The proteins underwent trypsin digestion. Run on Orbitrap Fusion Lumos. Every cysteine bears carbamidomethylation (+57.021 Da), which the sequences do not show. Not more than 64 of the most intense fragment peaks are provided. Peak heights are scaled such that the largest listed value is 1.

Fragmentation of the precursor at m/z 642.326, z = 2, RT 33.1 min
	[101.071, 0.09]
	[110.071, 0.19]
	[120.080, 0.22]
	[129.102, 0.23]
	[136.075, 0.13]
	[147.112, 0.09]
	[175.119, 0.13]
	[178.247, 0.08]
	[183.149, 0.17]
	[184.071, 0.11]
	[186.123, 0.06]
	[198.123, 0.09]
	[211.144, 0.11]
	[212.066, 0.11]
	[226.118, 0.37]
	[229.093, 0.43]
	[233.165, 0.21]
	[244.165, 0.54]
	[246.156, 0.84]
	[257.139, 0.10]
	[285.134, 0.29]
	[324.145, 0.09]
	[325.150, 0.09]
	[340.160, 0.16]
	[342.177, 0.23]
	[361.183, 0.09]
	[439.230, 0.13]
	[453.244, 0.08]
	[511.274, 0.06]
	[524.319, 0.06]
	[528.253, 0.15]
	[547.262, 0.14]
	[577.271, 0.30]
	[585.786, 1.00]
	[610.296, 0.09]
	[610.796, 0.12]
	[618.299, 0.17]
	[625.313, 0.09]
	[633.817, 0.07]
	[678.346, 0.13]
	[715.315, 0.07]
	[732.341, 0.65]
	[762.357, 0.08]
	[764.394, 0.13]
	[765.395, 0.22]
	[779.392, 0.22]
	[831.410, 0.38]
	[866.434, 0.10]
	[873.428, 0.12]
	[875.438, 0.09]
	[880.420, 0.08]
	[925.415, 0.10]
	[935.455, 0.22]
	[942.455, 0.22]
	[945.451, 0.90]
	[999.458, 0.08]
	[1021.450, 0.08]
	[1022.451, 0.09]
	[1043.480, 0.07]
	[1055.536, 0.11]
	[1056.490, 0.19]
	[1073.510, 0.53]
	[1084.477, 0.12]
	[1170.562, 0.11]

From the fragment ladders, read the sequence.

For precursor m/z 642.326 and charge 2+: neutral mass 1282.637 Da.

Reading the y ions from the C-terminus, with water plus a proton (19.018) as the start:
y1 175.119: +156.101 = R
y2 246.156: +71.037 = A
y3 361.183: +115.027 = D
y4 547.262: +186.079 = W
y5 618.299: +71.037 = A
y6 732.341: +114.042 = N
y7 831.410: +99.069 = V
y8 945.451: +114.041 = N
y9 1073.510: +128.059 = Q
y10 1170.562: +97.052 = P
From the last y ion up to MH+: 113.08 = L/I

Starting from a proton (1.007), the b series reads from the N-terminus:
b2 211.144: +210.137 = a gap (could be L/I + P, in either order)
b4 453.244: +242.100 = a gap (could be N + Q, in either order)

Matched peptide: LPQNVNAWDAR. Calculated mass: 1282.642 Da. The steps do not tell L from I, so the letters chosen there are not shown by the ladders.

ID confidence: 0.99
Annotation: 585.79 -> y10++, 945.45 -> y8, 246.16 -> y2, 732.34 -> y6, 1073.51 -> y9, 831.41 -> y7, 226.12 -> internal-PQ, 577.27 -> y10-NH3++, 342.18 -> internal-QNV, 1056.49 -> y9-NH3, 618.30 -> y5, 183.15 -> a2, 340.16 -> internal-PQN, 528.25 -> y9-H2O++, 547.26 -> y4, 175.12 -> y1, 439.23 -> internal-PQNV, 211.14 -> b2, 1170.56 -> y10, 361.18 -> y3, 101.07 -> immonium Q, 198.12 -> internal-PQ-CO, 453.24 -> b4, 715.32 -> y6-NH3, 633.82 -> p-NH3++